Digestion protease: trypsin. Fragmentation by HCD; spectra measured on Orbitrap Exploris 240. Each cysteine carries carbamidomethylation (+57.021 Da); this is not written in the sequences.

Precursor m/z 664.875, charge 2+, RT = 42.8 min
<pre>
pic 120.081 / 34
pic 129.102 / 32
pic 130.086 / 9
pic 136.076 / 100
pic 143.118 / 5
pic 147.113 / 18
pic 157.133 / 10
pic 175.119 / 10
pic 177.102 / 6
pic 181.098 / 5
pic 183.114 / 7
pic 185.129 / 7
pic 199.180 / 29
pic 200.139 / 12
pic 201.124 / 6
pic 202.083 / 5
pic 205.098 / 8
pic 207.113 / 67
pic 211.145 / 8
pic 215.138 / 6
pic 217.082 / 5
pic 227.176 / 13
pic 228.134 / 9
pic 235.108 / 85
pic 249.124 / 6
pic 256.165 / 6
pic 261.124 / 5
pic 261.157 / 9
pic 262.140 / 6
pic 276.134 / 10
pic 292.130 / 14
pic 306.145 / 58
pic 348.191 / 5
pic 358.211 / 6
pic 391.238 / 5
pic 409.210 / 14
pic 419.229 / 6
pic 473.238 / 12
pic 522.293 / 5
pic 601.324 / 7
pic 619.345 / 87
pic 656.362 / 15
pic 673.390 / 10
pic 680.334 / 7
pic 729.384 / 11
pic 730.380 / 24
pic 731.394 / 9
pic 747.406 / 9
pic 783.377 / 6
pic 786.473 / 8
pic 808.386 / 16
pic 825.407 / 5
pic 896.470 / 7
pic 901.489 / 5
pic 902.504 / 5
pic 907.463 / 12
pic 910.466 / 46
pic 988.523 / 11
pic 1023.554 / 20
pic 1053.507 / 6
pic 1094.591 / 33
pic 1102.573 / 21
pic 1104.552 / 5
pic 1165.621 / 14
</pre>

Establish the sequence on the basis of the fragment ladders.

The 2+ precursor at m/z 664.875 corresponds to a neutral mass of 1327.735 Da.

y series, read from the C-terminus, starting from water plus a proton (19.018):
y1 147.113: +128.095 = K
y2 261.157: +114.044 = N
y? 673.390: +412.233 = an open gap
y? 786.473: +113.083 = L/I
y? 901.489: +115.016 = D
y? 988.523: +87.034 = S
y? 1102.573: +114.050 = N
Going from the last y ion to the whole peptide (MH+): 226.17 = perhaps L/I + L/I

b series | from N-terminus | start H+ (1.007):
b2 227.176: +226.169 = perhaps L/I + L/I
b? 656.362: +429.186 = an open gap

Sequence with mass gaps: <226.169>NSDL<412.233>NK. Each L may be isoleucine.

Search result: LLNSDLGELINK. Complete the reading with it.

Gap 226.169 -> LL (226.168)
Gap 412.233 -> GELI (412.232)
Total: 1327.735 Da calculated, 1327.735 Da from the precursor.

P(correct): 0.99
Ions assigned: 129.102 y1-18, 130.086 y1-17, 147.113 y1, 199.180 a2, 227.176 b2, 261.157 y2, 656.362 b6, 673.390 y6, 786.473 y7, 825.407 b8-17, 901.489 y8, 988.523 y9, 1102.573 y10, 1165.621 b11-17
Likely co-fragmented peptide: YAALYQPLFDK/2 at m/z 664.85, with 235.108 b2, 262.140 y2, 306.145 b3, 409.210 y3, 419.229 b4, 522.293 y4, 619.345 y5, 747.406 y6, 910.466 y7, 1023.554 y8, 1094.591 y9